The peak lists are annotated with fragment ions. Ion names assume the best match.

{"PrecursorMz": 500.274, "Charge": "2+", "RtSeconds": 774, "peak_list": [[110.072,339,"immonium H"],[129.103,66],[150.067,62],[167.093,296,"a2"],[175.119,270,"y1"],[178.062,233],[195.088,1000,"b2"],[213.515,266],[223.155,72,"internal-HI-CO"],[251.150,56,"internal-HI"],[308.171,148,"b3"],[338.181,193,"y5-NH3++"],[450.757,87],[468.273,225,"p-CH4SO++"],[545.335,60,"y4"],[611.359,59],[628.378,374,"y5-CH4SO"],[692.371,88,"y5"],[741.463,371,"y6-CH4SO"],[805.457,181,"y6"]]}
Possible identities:
  GHIM(+15.99)ELKR	very strong
Modifications: oxidation on M4
Chemical formula: C42H74N14O12S
Bonds covered: 4 of 7
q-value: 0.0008
Measured neutral mass: 998.533 Da
Residues whose order the peaks leave open: G1-H2, E5-K7

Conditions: The origin of the sample is Dreissena polymorpha. Proteolysis: trypsin. Source instrument: Q Exactive HF.